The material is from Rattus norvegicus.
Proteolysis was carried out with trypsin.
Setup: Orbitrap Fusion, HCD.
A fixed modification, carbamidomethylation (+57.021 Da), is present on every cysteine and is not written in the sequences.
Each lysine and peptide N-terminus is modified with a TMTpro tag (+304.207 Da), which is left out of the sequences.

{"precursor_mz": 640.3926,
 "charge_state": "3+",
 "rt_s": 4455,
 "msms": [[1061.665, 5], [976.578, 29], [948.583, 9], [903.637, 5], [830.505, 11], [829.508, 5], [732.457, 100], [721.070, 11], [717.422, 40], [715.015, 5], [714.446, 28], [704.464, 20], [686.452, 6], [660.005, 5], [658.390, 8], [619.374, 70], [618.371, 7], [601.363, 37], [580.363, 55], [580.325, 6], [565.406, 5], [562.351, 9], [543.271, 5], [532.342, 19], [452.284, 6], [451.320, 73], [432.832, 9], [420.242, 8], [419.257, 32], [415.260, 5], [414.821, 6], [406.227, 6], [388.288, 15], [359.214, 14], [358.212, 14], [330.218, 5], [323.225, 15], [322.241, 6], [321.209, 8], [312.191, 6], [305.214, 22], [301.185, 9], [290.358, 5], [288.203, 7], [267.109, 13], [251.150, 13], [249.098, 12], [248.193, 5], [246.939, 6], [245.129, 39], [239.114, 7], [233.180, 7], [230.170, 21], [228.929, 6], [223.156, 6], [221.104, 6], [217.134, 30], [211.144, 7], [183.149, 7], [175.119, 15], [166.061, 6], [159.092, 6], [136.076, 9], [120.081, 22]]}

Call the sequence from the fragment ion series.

With a charge of 3+, the precursor at m/z 640.3926 amounts to 1918.156 Da as a neutral molecule.

y-ion series, C-terminus onward, starting at 19.018 (water plus a proton):
y1 451.320: +432.302 = K(+304.21)
y2 580.363: +129.043 = E
y3 717.422: +137.059 = H
y4 830.505: +113.083 = L/I
MH+ exceeds the last y ion by 1088.66, corresponding to a stretch of undetermined residues

Starting from a proton (1.007), the b series reads from the N-terminus:
b1 419.257: +418.250 = N with the terminal +304.21
b2 532.342: +113.085 = L/I
b3 619.374: +87.032 = S
b4 732.457: +113.083 = L/I
b5 829.508: +97.051 = P
b6 976.578: +147.070 = F

Across the two ladders, b 976.578 to the complement of y 830.505: 113.09 = L/I

The peptide matched here is NLSLPFILHEK; its mass is calculated as 1918.154 Da. Caveat: nothing in these steps tells L from I.

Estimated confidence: 0.99
Identified fragments: 120.081 imm F, 183.149 internal LP-28, 211.144 internal LP, 217.134 internal PF-28, 223.156 internal LH-28, 239.114 internal HE-28, 245.129 internal PF, 249.098 internal HE-18, 251.150 internal LH, 267.109 internal HE, 305.214 tag ion, 358.212 internal LPF, 359.214 y3^2, 419.257 b1, 451.320 y1, 532.342 b2, 562.351 y2-18, 580.363 y2, 601.363 b3-18, 619.374 b3, 704.464 a4, 714.446 b4-18, 717.422 y3, 732.457 b4, 829.508 b5, 830.505 y4, 948.583 a6, 976.578 b6